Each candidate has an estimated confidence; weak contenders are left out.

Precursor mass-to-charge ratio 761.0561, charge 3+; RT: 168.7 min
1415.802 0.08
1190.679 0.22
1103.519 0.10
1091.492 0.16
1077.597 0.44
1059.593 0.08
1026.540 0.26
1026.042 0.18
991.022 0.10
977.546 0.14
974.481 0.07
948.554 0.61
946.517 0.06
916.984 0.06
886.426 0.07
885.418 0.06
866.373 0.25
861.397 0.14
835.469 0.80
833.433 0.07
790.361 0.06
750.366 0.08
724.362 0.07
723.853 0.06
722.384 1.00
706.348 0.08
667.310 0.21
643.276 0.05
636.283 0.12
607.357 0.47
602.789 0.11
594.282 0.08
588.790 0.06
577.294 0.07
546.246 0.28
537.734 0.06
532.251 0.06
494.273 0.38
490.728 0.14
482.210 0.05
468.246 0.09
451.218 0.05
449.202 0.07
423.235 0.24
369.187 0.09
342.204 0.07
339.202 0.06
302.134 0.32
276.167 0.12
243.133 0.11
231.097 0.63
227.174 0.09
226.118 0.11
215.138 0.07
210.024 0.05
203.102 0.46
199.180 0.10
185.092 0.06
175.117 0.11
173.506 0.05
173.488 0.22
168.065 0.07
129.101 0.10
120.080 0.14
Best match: TEAFKEC(cam)PQLELLDLAFTR
Probability correct: 99%
Molecular formula: C102H161N25O32S
Error: +0.2 ppm
Cleavages seen: 17 of 18
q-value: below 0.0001
Protein: CD180 antigen (Cd180, Q62192)
Protein positions: 413-431
Protein's organism: Mus musculus
Fragment annotation: 120.080: immonium F, 175.117: y1, 199.180: internal LL-CO, 203.102: a2, 215.138: internal LE-CO, 226.118: internal PQ, 227.174: internal LL, 231.097: b2, 243.133: internal LE, 276.167: y2, 302.134: b3, 339.202: internal PQL, 342.204: internal LLD, 423.235: y3, 449.202: b4, 468.246: internal PQLE, 482.210: b8^2+, 494.273: y4, 537.734: b9-NH3^2+, 546.246: b9^2+, 577.294: b5, 594.282: b10-NH3^2+, 602.789: b10^2+, 607.357: y5, 667.310: b11^2+, 706.348: b6, 722.384: y6, 723.853: b12^2+, 835.469: y7, 866.373: b7, 916.984: y15^2+, 948.554: y8, 1026.042: y17^2+, 1026.540: y17^2+ 13C, 1059.593: y9-H2O, 1077.597: y9, 1091.492: b9, 1190.679: y10, 1415.802: y12

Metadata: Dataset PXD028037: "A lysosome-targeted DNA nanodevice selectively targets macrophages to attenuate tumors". Taxonomy: Mus musculus. For digestion, trypsin was used. Acquisition: HCD on Orbitrap Fusion Lumos.